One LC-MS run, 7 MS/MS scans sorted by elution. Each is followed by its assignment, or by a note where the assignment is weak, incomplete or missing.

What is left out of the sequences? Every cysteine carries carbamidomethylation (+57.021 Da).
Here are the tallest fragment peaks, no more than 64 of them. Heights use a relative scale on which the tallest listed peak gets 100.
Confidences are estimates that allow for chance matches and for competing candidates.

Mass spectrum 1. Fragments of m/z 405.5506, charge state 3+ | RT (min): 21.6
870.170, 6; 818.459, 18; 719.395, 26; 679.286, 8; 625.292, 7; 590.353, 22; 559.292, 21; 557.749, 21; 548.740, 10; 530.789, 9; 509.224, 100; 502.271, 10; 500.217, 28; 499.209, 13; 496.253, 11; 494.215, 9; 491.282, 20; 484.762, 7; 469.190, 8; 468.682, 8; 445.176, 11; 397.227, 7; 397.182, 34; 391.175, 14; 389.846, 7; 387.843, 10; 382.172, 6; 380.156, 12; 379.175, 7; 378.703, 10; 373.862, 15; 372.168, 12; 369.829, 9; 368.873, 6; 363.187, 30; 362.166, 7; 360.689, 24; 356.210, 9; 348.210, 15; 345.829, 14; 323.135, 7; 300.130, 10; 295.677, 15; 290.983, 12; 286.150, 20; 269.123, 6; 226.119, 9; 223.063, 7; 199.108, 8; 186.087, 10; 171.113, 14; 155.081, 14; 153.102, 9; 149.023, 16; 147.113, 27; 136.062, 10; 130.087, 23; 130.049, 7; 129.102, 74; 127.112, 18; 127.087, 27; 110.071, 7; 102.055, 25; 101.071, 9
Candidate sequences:
1. PGGGQVEVKSEK | very high
Fragment assignments:
870.170, 6 <unassigned>; 818.459, 18 <y7>; 719.395, 26 <y6>; 679.286, 8 <unassigned>; 625.292, 7 <b7>; 590.353, 22 <y5>; 559.292, 21 <y11^2>; 557.749, 21 <unassigned>; 548.740, 10 <unassigned>; 530.789, 9 <y10^2>; 509.224, 100 <unassigned>; 502.271, 10 <y9^2>; 500.217, 28 <unassigned>; 499.209, 13 <unassigned>; 496.253, 11 <b6>; 494.215, 9 <unassigned>; 491.282, 20 <y4>; 484.762, 7 <unassigned>; 469.190, 8 <unassigned>; 468.682, 8 <unassigned>; 445.176, 11 <unassigned>; 397.227, 7 <unassigned>; 397.182, 34 <b5>; 391.175, 14 <unassigned>; 389.846, 7 <unassigned>; 387.843, 10 <unassigned>; 382.172, 6 <unassigned>; 380.156, 12 <b5-NH3>; 379.175, 7 <b5-H2O>; 378.703, 10 <unassigned>; 373.862, 15 <unassigned>; 372.168, 12 <unassigned>; 369.829, 9 <unassigned>; 368.873, 6 <unassigned>; 363.187, 30 <y3>; 362.166, 7 <unassigned>; 360.689, 24 <unassigned>; 356.210, 9 <unassigned>; 348.210, 15 <unassigned>; 345.829, 14 <unassigned>; 323.135, 7 <unassigned>; 300.130, 10 <internal GGGQ>; 295.677, 15 <y5^2>; 290.983, 12 <unassigned>; 286.150, 20 <unassigned>; 269.123, 6 <b4>; 226.119, 9 <unassigned>; 223.063, 7 <unassigned>; 199.108, 8 <unassigned>; 186.087, 10 <unassigned>; 171.113, 14 <unassigned>; 155.081, 14 <b2>; 153.102, 9 <unassigned>; 149.023, 16 <unassigned>; 147.113, 27 <y1>; 136.062, 10 <unassigned>; 130.087, 23 <y1-NH3>; 130.049, 7 <unassigned>; 129.102, 74 <y1-H2O>; 127.112, 18 <unassigned>; 127.087, 27 <a2>; 110.071, 7 <unassigned>; 102.055, 25 <Imm-E>; 101.071, 9 <Imm-Q>

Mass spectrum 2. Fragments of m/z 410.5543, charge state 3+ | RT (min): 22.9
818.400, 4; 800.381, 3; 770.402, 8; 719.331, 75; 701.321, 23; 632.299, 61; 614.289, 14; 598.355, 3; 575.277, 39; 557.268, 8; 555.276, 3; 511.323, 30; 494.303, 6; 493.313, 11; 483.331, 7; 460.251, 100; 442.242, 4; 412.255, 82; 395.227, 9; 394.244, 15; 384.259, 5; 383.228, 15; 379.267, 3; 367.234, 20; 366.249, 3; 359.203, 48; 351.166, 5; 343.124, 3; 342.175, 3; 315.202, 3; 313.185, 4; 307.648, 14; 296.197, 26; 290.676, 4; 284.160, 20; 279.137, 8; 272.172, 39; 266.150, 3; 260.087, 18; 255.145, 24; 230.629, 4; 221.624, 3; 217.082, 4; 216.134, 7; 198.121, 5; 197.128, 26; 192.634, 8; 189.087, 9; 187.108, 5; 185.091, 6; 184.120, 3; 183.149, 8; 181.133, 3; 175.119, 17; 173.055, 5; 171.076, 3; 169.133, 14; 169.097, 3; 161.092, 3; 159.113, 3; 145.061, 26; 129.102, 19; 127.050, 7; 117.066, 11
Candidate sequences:
1. KSPVVSGDTSPR | very high
Fragment assignments:
818.400, 4 <y8>; 800.381, 3 <y8-H2O>; 770.402, 8 <b8>; 719.331, 75 <y7>; 701.321, 23 <y7-H2O>; 632.299, 61 <y6>; 614.289, 14 <y6-H2O>; 598.355, 3 <b6>; 575.277, 39 <y5>; 557.268, 8 <y5-H2O>; 555.276, 3 <internal PVVSGD>; 511.323, 30 <b5>; 494.303, 6 <unassigned>; 493.313, 11 <b5-H2O>; 483.331, 7 <a5>; 460.251, 100 <y4>; 442.242, 4 <y4-H2O>; 412.255, 82 <b4>; 395.227, 9 <b4-NH3>; 394.244, 15 <b4-H2O>; 384.259, 5 <a4>; 383.228, 15 <internal SPVV>; 379.267, 3 <unassigned>; 367.234, 20 <unassigned>; 366.249, 3 <unassigned>; 359.203, 48 <y3>; 351.166, 5 <y7-H2O^2>; 343.124, 3 <unassigned>; 342.175, 3 <y3-NH3>; 315.202, 3 <unassigned>; 313.185, 4 <b3>; 307.648, 14 <y6-H2O^2>; 296.197, 26 <internal PVV>; 290.676, 4 <b6-H2O^2>; 284.160, 20 <internal SPV>; 279.137, 8 <y5-H2O^2>; 272.172, 39 <y2>; 266.150, 3 <internal SPV-H2O>; 260.087, 18 <internal SGD>; 255.145, 24 <y2-NH3>; 230.629, 4 <y4^2>; 221.624, 3 <y4-H2O^2>; 217.082, 4 <internal DT>; 216.134, 7 <b2>; 198.121, 5 <b2-H2O>; 197.128, 26 <internal PV>; 192.634, 8 <unassigned>; 189.087, 9 <internal TS>; 187.108, 5 <internal VS>; 185.091, 6 <internal SP>; 184.120, 3 <unassigned>; 183.149, 8 <unassigned>; 181.133, 3 <unassigned>; 175.119, 17 <y1>; 173.055, 5 <internal GD>; 171.076, 3 <internal TS-H2O>; 169.133, 14 <internal PV-CO>; 169.097, 3 <internal VS-H2O>; 161.092, 3 <internal TS-CO>; 159.113, 3 <internal VS-CO>; 145.061, 26 <internal SG>; 129.102, 19 <unassigned>; 127.050, 7 <internal SG-H2O>; 117.066, 11 <internal SG-CO>

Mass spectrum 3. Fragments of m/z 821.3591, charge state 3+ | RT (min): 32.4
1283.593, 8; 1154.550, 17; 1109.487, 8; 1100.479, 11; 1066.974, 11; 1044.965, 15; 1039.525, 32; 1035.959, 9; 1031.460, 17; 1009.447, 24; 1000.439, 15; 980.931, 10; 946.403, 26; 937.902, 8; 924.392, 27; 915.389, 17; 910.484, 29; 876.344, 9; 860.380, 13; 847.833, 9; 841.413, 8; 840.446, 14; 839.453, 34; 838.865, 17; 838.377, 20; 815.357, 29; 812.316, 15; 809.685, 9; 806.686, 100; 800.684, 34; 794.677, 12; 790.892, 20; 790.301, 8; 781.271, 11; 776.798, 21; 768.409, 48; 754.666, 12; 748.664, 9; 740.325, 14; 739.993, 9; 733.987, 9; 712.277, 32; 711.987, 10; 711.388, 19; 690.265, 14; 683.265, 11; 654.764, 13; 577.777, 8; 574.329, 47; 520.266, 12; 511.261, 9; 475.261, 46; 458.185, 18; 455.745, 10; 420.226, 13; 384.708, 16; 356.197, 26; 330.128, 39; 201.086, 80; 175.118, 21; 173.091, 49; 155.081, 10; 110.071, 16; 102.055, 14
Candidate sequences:
1. AEEAGIGDTPSLEDEAAGHVTQAR, carrying a calcium ion in place of two protons (+37.947 Da) at an undetermined site | high
Fragment assignments:
1283.593, 8 <y12>; 1154.550, 17 <y11>; 1109.487, 8 <unassigned>; 1100.479, 11 <unassigned>; 1066.974, 11 <y21^2>; 1044.965, 15 <unassigned>; 1039.525, 32 <y10>; 1035.959, 9 <unassigned>; 1031.460, 17 <y20^2>; 1009.447, 24 <unassigned>; 1000.439, 15 <unassigned>; 980.931, 10 <unassigned>; 946.403, 26 <y18^2>; 937.902, 8 <unassigned>; 924.392, 27 <unassigned>; 915.389, 17 <unassigned>; 910.484, 29 <y9>; 876.344, 9 <unassigned>; 860.380, 13 <unassigned>; 847.833, 9 <unassigned>; 841.413, 8 <y16^2>; 840.446, 14 <unassigned>; 839.453, 34 <y8>; 838.865, 17 <unassigned>; 838.377, 20 <unassigned>; 815.357, 29 <precursor-H2O^3>; 812.316, 15 <unassigned>; 809.685, 9 <unassigned>; 806.686, 100 <unassigned>; 800.684, 34 <unassigned>; 794.677, 12 <unassigned>; 790.892, 20 <y15^2>; 790.301, 8 <unassigned>; 781.271, 11 <b8>; 776.798, 21 <unassigned>; 768.409, 48 <y7>; 754.666, 12 <y22^3>; 748.664, 9 <unassigned>; 740.325, 14 <unassigned>; 739.993, 9 <unassigned>; 733.987, 9 <unassigned>; 712.277, 32 <unassigned>; 711.987, 10 <unassigned>; 711.388, 19 <y6>; 690.265, 14 <unassigned>; 683.265, 11 <unassigned>; 654.764, 13 <unassigned>; 577.777, 8 <y11^2>; 574.329, 47 <y5>; 520.266, 12 <y10^2>; 511.261, 9 <y10-H2O^2>; 475.261, 46 <y4>; 458.185, 18 <b5>; 455.745, 10 <y9^2>; 420.226, 13 <y8^2>; 384.708, 16 <y7^2>; 356.197, 26 <y6^2>; 330.128, 39 <b3>; 201.086, 80 <b2>; 175.118, 21 <y1>; 173.091, 49 <a2>; 155.081, 10 <unassigned>; 110.071, 16 <Imm-H>; 102.055, 14 <Imm-E>

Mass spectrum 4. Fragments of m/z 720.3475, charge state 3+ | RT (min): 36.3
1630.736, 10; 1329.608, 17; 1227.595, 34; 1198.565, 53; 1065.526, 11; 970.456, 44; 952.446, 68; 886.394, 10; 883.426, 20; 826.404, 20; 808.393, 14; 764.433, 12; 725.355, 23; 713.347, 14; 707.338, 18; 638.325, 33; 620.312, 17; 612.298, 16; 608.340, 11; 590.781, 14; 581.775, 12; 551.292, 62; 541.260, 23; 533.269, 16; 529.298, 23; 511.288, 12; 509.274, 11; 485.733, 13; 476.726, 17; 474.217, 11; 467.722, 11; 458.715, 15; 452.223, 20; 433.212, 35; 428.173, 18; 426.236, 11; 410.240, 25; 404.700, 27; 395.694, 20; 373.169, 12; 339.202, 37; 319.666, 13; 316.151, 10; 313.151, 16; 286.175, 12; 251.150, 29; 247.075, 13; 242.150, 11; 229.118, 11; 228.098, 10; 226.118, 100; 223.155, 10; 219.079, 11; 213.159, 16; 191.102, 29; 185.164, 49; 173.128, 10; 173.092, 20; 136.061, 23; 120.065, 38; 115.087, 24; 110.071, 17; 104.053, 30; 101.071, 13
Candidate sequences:
1. HLSNVSSTGSIDMVDSPQLAT | very high
Fragment assignments:
1630.736, 10 <b16>; 1329.608, 17 <b13>; 1227.595, 34 <unassigned>; 1198.565, 53 <b12>; 1065.526, 11 <b11-H2O>; 970.456, 44 <b10>; 952.446, 68 <b10-H2O>; 886.394, 10 <unassigned>; 883.426, 20 <b9>; 826.404, 20 <b8>; 808.393, 14 <b8-H2O>; 764.433, 12 <unassigned>; 725.355, 23 <b7>; 713.347, 14 <y7-H2O>; 707.338, 18 <unassigned>; 638.325, 33 <b6>; 620.312, 17 <b6-H2O>; 612.298, 16 <unassigned>; 608.340, 11 <unassigned>; 590.781, 14 <b12-H2O^2>; 581.775, 12 <unassigned>; 551.292, 62 <b5>; 541.260, 23 <unassigned>; 533.269, 16 <b11-H2O^2>; 529.298, 23 <y5>; 511.288, 12 <y5-H2O>; 509.274, 11 <unassigned>; 485.733, 13 <b10^2>; 476.726, 17 <b10-H2O^2>; 474.217, 11 <unassigned>; 467.722, 11 <unassigned>; 458.715, 15 <unassigned>; 452.223, 20 <b4>; 433.212, 35 <b9-H2O^2>; 428.173, 18 <internal DSPQ>; 426.236, 11 <internal SPQL>; 410.240, 25 <internal PQLA>; 404.700, 27 <b8-H2O^2>; 395.694, 20 <unassigned>; 373.169, 12 <internal GSID>; 339.202, 37 <internal PQL>; 319.666, 13 <b6^2>; 316.151, 10 <internal SID>; 313.151, 16 <internal SPQ>; 286.175, 12 <y3-H2O>; 251.150, 29 <b2>; 247.075, 13 <internal DM>; 242.150, 11 <internal QL>; 229.118, 11 <internal ID>; 228.098, 10 <unassigned>; 226.118, 100 <internal PQ>; 223.155, 10 <a2>; 219.079, 11 <internal DM-CO>; 213.159, 16 <unassigned>; 191.102, 29 <y2>; 185.164, 49 <unassigned>; 173.128, 10 <unassigned>; 173.092, 20 <y2-H2O>; 136.061, 23 <unassigned>; 120.065, 38 <y1>; 115.087, 24 <unassigned>; 110.071, 17 <Imm-H>; 104.053, 30 <Imm-M>; 101.071, 13 <Imm-Q>

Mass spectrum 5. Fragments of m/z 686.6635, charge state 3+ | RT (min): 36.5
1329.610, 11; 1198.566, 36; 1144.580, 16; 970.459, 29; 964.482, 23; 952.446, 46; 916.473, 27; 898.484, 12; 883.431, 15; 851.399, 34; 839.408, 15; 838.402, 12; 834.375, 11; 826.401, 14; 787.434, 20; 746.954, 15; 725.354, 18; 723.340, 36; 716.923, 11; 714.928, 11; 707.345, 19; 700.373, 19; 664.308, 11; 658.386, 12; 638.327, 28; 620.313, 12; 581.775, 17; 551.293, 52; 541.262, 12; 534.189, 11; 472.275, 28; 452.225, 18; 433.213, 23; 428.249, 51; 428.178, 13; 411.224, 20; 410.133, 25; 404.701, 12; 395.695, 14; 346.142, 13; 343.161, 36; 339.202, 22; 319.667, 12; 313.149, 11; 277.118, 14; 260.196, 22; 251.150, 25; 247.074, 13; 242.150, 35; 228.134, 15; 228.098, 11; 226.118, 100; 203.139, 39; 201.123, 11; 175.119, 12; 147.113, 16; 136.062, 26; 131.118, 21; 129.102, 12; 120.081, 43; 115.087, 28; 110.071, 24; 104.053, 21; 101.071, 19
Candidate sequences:
1. HLSNVSSTGSIDMVDSPQLA | very high
Fragment assignments:
1329.610, 11 <b13>; 1198.566, 36 <b12>; 1144.580, 16 <unassigned>; 970.459, 29 <b10>; 964.482, 23 <unassigned>; 952.446, 46 <b10-H2O>; 916.473, 27 <unassigned>; 898.484, 12 <unassigned>; 883.431, 15 <b9>; 851.399, 34 <unassigned>; 839.408, 15 <unassigned>; 838.402, 12 <unassigned>; 834.375, 11 <unassigned>; 826.401, 14 <b8>; 787.434, 20 <unassigned>; 746.954, 15 <unassigned>; 725.354, 18 <b7>; 723.340, 36 <unassigned>; 716.923, 11 <unassigned>; 714.928, 11 <unassigned>; 707.345, 19 <b7-H2O>; 700.373, 19 <unassigned>; 664.308, 11 <unassigned>; 658.386, 12 <unassigned>; 638.327, 28 <b6>; 620.313, 12 <b6-H2O>; 581.775, 17 <unassigned>; 551.293, 52 <b5>; 541.262, 12 <unassigned>; 534.189, 11 <unassigned>; 472.275, 28 <unassigned>; 452.225, 18 <b4>; 433.213, 23 <b9-H2O^2>; 428.249, 51 <y4>; 428.178, 13 <internal DSPQ>; 411.224, 20 <y4-NH3>; 410.133, 25 <unassigned>; 404.701, 12 <b8-H2O^2>; 395.695, 14 <unassigned>; 346.142, 13 <internal DMV>; 343.161, 36 <unassigned>; 339.202, 22 <internal PQL>; 319.667, 12 <b6^2>; 313.149, 11 <internal SPQ>; 277.118, 14 <unassigned>; 260.196, 22 <unassigned>; 251.150, 25 <b2>; 247.074, 13 <unassigned>; 242.150, 35 <unassigned>; 228.134, 15 <unassigned>; 228.098, 11 <unassigned>; 226.118, 100 <unassigned>; 203.139, 39 <y2>; 201.123, 11 <unassigned>; 175.119, 12 <unassigned>; 147.113, 16 <unassigned>; 136.062, 26 <unassigned>; 131.118, 21 <unassigned>; 129.102, 12 <unassigned>; 120.081, 43 <unassigned>; 115.087, 28 <unassigned>; 110.071, 24 <Imm-H>; 104.053, 21 <Imm-M>; 101.071, 19 <Imm-Q>

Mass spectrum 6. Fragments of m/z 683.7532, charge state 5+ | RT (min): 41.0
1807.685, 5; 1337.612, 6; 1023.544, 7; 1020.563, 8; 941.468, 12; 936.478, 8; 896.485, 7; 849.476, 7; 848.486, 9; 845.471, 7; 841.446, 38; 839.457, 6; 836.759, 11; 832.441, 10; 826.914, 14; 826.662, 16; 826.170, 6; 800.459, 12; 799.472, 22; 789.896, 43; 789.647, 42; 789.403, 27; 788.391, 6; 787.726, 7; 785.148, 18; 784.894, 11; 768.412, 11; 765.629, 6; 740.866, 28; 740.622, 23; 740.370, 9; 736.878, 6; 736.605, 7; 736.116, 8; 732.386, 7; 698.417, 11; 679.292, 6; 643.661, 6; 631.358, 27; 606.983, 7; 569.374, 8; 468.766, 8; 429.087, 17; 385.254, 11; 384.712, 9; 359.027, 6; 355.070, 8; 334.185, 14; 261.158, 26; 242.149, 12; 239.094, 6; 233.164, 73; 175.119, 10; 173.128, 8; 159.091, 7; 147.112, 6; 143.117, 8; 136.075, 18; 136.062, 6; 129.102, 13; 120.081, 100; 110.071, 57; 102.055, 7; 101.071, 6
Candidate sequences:
1. IFPVHWQFGQLDQHPIDGYLSHTELAPLR | high
Fragment assignments:
1807.685, 5 <unassigned>; 1337.612, 6 <unassigned>; 1023.544, 7 <y9>; 1020.563, 8 <unassigned>; 941.468, 12 <unassigned>; 936.478, 8 <unassigned>; 896.485, 7 <unassigned>; 849.476, 7 <unassigned>; 848.486, 9 <unassigned>; 845.471, 7 <unassigned>; 841.446, 38 <y15^2>; 839.457, 6 <unassigned>; 836.759, 11 <unassigned>; 832.441, 10 <y15-H2O^2>; 826.914, 14 <unassigned>; 826.662, 16 <unassigned>; 826.170, 6 <unassigned>; 800.459, 12 <unassigned>; 799.472, 22 <y7>; 789.896, 43 <b13-H2O^2>; 789.647, 42 <unassigned>; 789.403, 27 <unassigned>; 788.391, 6 <unassigned>; 787.726, 7 <unassigned>; 785.148, 18 <unassigned>; 784.894, 11 <unassigned>; 768.412, 11 <unassigned>; 765.629, 6 <unassigned>; 740.866, 28 <unassigned>; 740.622, 23 <unassigned>; 740.370, 9 <unassigned>; 736.878, 6 <unassigned>; 736.605, 7 <unassigned>; 736.116, 8 <unassigned>; 732.386, 7 <unassigned>; 698.417, 11 <y6>; 679.292, 6 <unassigned>; 643.661, 6 <unassigned>; 631.358, 27 <unassigned>; 606.983, 7 <y16^3>; 569.374, 8 <y5>; 468.766, 8 <y8^2>; 429.087, 17 <unassigned>; 385.254, 11 <y3>; 384.712, 9 <unassigned>; 359.027, 6 <unassigned>; 355.070, 8 <unassigned>; 334.185, 14 <internal PVH>; 261.158, 26 <b2>; 242.149, 12 <internal QL>; 239.094, 6 <unassigned>; 233.164, 73 <a2>; 175.119, 10 <y1>; 173.128, 8 <unassigned>; 159.091, 7 <Imm-W>; 147.112, 6 <unassigned>; 143.117, 8 <unassigned>; 136.075, 18 <Imm-Y>; 136.062, 6 <unassigned>; 129.102, 13 <unassigned>; 120.081, 100 <Imm-F>; 110.071, 57 <Imm-H>; 102.055, 7 <Imm-E>; 101.071, 6 <Imm-Q>

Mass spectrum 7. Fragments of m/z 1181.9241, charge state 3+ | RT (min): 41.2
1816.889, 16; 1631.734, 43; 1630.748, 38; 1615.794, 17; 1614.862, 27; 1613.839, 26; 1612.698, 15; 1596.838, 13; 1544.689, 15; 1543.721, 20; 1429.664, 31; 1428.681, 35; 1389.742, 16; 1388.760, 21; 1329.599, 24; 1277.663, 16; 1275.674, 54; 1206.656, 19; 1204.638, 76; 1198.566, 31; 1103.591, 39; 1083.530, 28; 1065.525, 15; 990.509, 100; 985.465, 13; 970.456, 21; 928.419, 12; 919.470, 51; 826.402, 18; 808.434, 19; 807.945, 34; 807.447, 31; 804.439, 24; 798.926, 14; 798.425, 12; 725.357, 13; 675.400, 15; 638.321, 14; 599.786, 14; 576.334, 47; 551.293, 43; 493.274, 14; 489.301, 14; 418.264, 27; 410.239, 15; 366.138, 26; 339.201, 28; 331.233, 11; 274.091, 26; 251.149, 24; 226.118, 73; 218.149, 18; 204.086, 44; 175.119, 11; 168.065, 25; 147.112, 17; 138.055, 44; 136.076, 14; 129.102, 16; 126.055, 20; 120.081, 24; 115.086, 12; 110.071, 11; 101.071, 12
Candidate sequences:
1. HLSNVSSTGSIDMVDSPQLATLADEVSASLAKQ(deam)GL selected as M+1 | moderate
2. HLSNVSSTGSIDMVDSPQ(deam)LATLADEVSASLAKQGL selected as M+1 | very low
3. HLSNVSSTGSIDMVDSPQLATLADEVSASLAKQGL selected as M+2 | very low
Deamidation and a 13C precursor both add about 1 Da.
Fragment assignments for the leading candidate:
1816.889, 16 <unassigned>; 1631.734, 43 <unassigned>; 1630.748, 38 <b16>; 1615.794, 17 <unassigned>; 1614.862, 27 <unassigned>; 1613.839, 26 <unassigned>; 1612.698, 15 <unassigned>; 1596.838, 13 <unassigned>; 1544.689, 15 <unassigned>; 1543.721, 20 <b15>; 1429.664, 31 <unassigned>; 1428.681, 35 <b14>; 1389.742, 16 <unassigned>; 1388.760, 21 <unassigned>; 1329.599, 24 <b13>; 1277.663, 16 <unassigned>; 1275.674, 54 <unassigned>; 1206.656, 19 <unassigned>; 1204.638, 76 <unassigned>; 1198.566, 31 <b12>; 1103.591, 39 <y11>; 1083.530, 28 <b11>; 1065.525, 15 <b11-H2O>; 990.509, 100 <unassigned>; 985.465, 13 <unassigned>; 970.456, 21 <b10>; 928.419, 12 <b18^2>; 919.470, 51 <unassigned>; 826.402, 18 <b8>; 808.434, 19 <unassigned>; 807.945, 34 <unassigned>; 807.447, 31 <unassigned>; 804.439, 24 <unassigned>; 798.926, 14 <unassigned>; 798.425, 12 <unassigned>; 725.357, 13 <b7>; 675.400, 15 <unassigned>; 638.321, 14 <b6>; 599.786, 14 <b12^2>; 576.334, 47 <unassigned>; 551.293, 43 <b5>; 493.274, 14 <unassigned>; 489.301, 14 <unassigned>; 418.264, 27 <unassigned>; 410.239, 15 <internal PQLA>; 366.138, 26 <unassigned>; 339.201, 28 <internal PQL>; 331.233, 11 <unassigned>; 274.091, 26 <unassigned>; 251.149, 24 <b2>; 226.118, 73 <unassigned>; 218.149, 18 <unassigned>; 204.086, 44 <unassigned>; 175.119, 11 <unassigned>; 168.065, 25 <unassigned>; 147.112, 17 <unassigned>; 138.055, 44 <unassigned>; 136.076, 14 <unassigned>; 129.102, 16 <unassigned>; 126.055, 20 <unassigned>; 120.081, 24 <unassigned>; 115.086, 12 <unassigned>; 110.071, 11 <Imm-H>; 101.071, 12 <Imm-Q>

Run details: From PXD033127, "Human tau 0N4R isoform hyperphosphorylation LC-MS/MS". Sample: Homo sapiens. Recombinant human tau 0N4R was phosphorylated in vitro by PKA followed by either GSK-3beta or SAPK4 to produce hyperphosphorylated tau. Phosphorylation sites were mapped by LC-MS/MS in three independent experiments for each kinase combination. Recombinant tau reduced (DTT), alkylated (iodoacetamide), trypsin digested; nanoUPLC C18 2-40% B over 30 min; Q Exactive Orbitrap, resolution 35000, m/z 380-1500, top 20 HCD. Sample conditions: material: recombinant tau 0N4R protein; genotype: wild type tau; treatment: PKA then GSK-3beta phosphorylation. Peptides were produced with trypsin as the protease. The data come from Q Exactive.